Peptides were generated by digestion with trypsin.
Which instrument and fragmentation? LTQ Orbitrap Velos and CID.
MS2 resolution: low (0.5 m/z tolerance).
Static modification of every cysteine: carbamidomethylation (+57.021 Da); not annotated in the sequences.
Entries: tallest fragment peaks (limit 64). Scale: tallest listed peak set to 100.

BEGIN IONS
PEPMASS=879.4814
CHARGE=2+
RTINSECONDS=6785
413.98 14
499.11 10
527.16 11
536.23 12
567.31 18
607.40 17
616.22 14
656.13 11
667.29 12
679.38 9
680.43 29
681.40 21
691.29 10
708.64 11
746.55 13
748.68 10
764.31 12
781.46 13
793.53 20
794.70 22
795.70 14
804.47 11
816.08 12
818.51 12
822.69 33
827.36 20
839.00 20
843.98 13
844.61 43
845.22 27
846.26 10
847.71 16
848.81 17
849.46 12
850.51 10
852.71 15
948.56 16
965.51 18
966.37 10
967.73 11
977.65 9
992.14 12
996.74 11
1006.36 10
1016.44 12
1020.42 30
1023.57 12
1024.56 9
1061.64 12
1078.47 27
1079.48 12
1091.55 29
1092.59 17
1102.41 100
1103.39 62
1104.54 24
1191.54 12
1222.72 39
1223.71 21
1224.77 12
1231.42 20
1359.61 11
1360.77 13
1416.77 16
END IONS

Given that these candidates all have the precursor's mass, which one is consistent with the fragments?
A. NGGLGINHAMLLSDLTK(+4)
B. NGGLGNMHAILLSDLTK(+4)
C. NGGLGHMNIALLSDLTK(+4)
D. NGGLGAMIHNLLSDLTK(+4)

Answer: C (NGGLGHMNIALLSDLTK(+4)). Ion matches (b and y): 11 for A, 14 for B, 17 for C and 11 for D.

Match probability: 99%
What each peak is:
mz,ion
567.31,y5+
680.43,y6+
793.53,y7+
977.65,y9+
1091.55,y10+
1222.72,y11+
1416.77,y13+
822.69,y16++
536.23,b6+
667.29,b7+
781.46,b8+
965.51,b10+
1078.47,b11+
764.31,b8-NH3+
966.37,b10+ isotope
1079.48,b11+ isotope
1092.59,y10+ isotope
1223.71,y11+ isotope